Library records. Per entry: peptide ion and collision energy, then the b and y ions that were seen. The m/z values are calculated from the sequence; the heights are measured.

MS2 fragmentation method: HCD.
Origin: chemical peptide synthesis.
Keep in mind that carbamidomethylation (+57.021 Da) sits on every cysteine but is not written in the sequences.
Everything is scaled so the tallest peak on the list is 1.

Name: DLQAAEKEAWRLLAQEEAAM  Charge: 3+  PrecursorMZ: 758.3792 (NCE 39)
[150.058,1.00] (y1) / [221.095,0.46] (y2) / [229.118,0.25] (b2) / [292.133,0.03] (y3) / [357.177,0.38] (b3) / [428.214,0.27] (b4) / [499.251,0.13] (b5) / [628.294,0.05] (b6) / [649.828,0.07] (b11++) / [706.370,0.07] (b12++)
[762.912,0.08] (b13++) / [798.431,0.15] (b14++) / [862.460,0.19] (b15++) / [885.431,0.06] (b8) / [926.981,0.29] (b16++) / [956.468,0.03] (b9) / [991.503,0.20] (b17++) / [1027.021,0.06] (b18++) / [1298.649,0.02] (b11)

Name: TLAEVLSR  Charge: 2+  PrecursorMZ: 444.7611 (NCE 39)
[175.119,0.25] (y1) / [215.139,0.27] (b2) / [262.151,0.10] (y2) / [286.176,0.04] (b3) / [375.235,0.14] (y3) / [415.219,0.01] (b4) / [474.303,0.35] (y4) / [603.346,0.25] (y5) / [674.383,1.00] (y6) / [787.467,0.04] (y7)

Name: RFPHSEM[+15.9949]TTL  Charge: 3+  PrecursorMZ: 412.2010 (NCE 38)
[132.102,0.74] (y1) / [269.648,1.00] (b4++) / [304.177,0.39] (b2) / [313.164,0.77] (b5++) / [377.685,0.90] (b6++) / [401.230,0.33] (b3) / [451.203,0.20] (b7++) / [538.288,0.49] (b4) / [625.320,0.09] (b5) / [754.363,0.17] (b6)

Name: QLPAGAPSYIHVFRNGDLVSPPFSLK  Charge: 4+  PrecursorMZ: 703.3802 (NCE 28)
[147.113,0.04] (y1) / [242.150,0.28] (b2) / [260.197,0.01] (y2) / [339.203,0.01] (b3) / [344.705,0.02] (y6++) / [347.229,0.01] (y3) / [388.221,0.01] (y7++) / [477.265,0.02] (y13+++) / [559.310,0.01] (y15+++) / [604.997,0.05] (y16+++)
[646.339,0.01] (b18+++) / [679.362,0.01] (b19+++) / [688.403,0.07] (y6) / [697.046,0.02] (y18+++) / [708.373,0.03] (b20+++) / [758.407,0.24] (y20+++) / [769.417,0.02] (b14++) / [775.435,0.09] (y7) / [782.086,0.04] (y21+++) / [788.928,0.06] (y14++)
[801.094,0.18] (y22+++) / [824.773,0.13] (y23+++) / [826.439,0.01] (b15++) / [838.462,0.06] (y15++) / [851.108,0.02] (b24+++) / [857.124,1.00] (y24+++) / [874.503,0.03] (y8) / [906.991,0.09] (y16++) / [963.533,0.04] (y17++) / [987.587,0.03] (y9)
[1088.581,0.02] (y19++) / [1137.108,0.22] (y20++) / [1201.137,0.05] (y22++) / [1236.655,0.02] (y23++)

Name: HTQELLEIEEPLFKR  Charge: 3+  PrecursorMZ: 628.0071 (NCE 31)
[175.119,0.10] (y1) / [239.114,0.08] (b2) / [248.611,0.01] (b4++) / [282.187,0.01] (y4++) / [303.214,0.04] (y2) / [305.153,0.05] (b5++) / [330.713,0.32] (y5++) / [361.695,0.07] (b6++) / [367.172,0.02] (b3) / [395.235,0.02] (y6++)
[426.217,0.06] (b7++) / [450.282,0.12] (y3) / [459.756,0.05] (y7++) / [482.759,0.03] (b8++) / [496.215,0.20] (b4) / [516.298,0.07] (y8++) / [547.280,0.01] (b9++) / [563.366,0.09] (y4) / [580.819,0.03] (y9++) / [609.299,0.42] (b5)
[637.361,0.01] (y10++) / [660.419,1.00] (y5) / [693.903,0.01] (y11++) / [722.383,0.32] (b6) / [758.424,0.01] (y12++) / [789.462,0.33] (y6) / [822.454,0.02] (y13++) / [851.426,0.71] (b7) / [872.978,0.02] (y14++) / [918.504,0.49] (y7)
[964.510,0.12] (b8) / [1031.588,0.18] (y8) / [1093.552,0.08] (b9) / [1160.631,0.12] (y9) / [1222.595,0.04] (b10) / [1273.715,0.03] (y10) / [1386.799,0.01] (y11)

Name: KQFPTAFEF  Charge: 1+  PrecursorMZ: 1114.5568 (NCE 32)
[257.161,0.11] (b2) / [295.129,0.13] (y2) / [404.229,0.62] (b3) / [442.197,0.10] (y3) / [602.330,0.12] (b5) / [673.367,0.35] (b6) / [711.335,1.00] (y6) / [820.435,0.24] (b7) / [858.403,0.52] (y7) / [949.478,0.25] (b8)

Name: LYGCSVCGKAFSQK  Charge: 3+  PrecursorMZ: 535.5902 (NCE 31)
[147.113,0.18] (y1) / [275.171,0.05] (y2) / [277.155,0.23] (b2) / [334.176,0.04] (b3) / [362.203,0.16] (y3) / [383.216,0.01] (y7++) / [463.232,0.09] (y8++) / [494.207,0.01] (b4) / [509.272,0.09] (y4) / [512.766,0.07] (y9++)
[556.282,0.17] (y10++) / [580.309,0.14] (y5) / [636.297,0.14] (y11++) / [664.808,1.00] (y12++) / [665.800,0.81] (b12++) / [708.404,0.03] (y6) / [729.829,0.01] (b13++) / [746.340,0.32] (y13++) / [765.425,0.16] (y7) / [925.456,0.24] (y8)
[1024.524,0.06] (y9) / [1096.491,0.01] (b10) / [1111.556,0.09] (y10)

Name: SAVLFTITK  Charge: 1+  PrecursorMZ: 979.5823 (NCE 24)
[248.160,0.14] (y2) / [258.145,0.19] (b3) / [361.245,0.40] (y3) / [371.229,0.43] (b4) / [462.292,0.96] (y4) / [518.297,0.38] (b5) / [609.361,0.73] (y5) / [619.345,1.00] (b6) / [722.445,0.46] (y6) / [732.429,0.54] (b7)
[821.513,0.17] (y7) / [833.477,0.55] (b8)

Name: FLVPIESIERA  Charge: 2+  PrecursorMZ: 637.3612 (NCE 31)
[246.156,0.02] (y2) / [261.160,0.53] (b2) / [360.228,0.04] (b3) / [375.199,0.01] (y3) / [457.751,0.33] (y8++) / [488.283,0.02] (y4) / [507.285,0.06] (y9++) / [575.315,0.10] (y5) / [704.357,0.21] (y6) / [817.441,0.09] (y7)
[914.494,1.00] (y8) / [1013.563,0.12] (y9) / [1126.647,0.01] (y10)

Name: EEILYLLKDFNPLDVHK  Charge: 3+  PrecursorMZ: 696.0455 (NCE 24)
[147.113,0.03] (y1) / [259.092,0.36] (b2) / [284.172,0.04] (y2) / [354.706,0.26] (y6++) / [372.177,0.27] (b3) / [383.240,0.08] (y3) / [411.727,0.07] (y7++) / [485.261,0.14] (b4) / [485.261,0.14] (y8++) / [498.267,0.07] (y4)
[542.775,0.01] (y9++) / [559.311,0.01] (b9++) / [606.822,0.16] (y10++) / [611.351,0.04] (y5) / [632.845,0.01] (b10++) / [648.324,0.05] (b5) / [663.364,0.35] (y11++) / [689.866,0.03] (b11++) / [708.404,0.44] (y6) / [719.906,0.58] (y12++)
[738.393,0.01] (b12++) / [761.408,0.04] (b6) / [801.438,1.00] (y13++) / [822.447,0.09] (y7) / [852.448,0.01] (b14++) / [857.980,0.58] (y14++) / [874.492,0.02] (b7) / [914.522,0.36] (y15++) / [969.515,0.02] (y8) / [970.512,0.02] (b16++)
[979.043,0.01] (y16++) / [1084.542,0.05] (y9) / [1117.614,0.03] (b9) / [1212.637,0.01] (y10) / [1264.682,0.02] (b10) / [1378.725,0.03] (b11)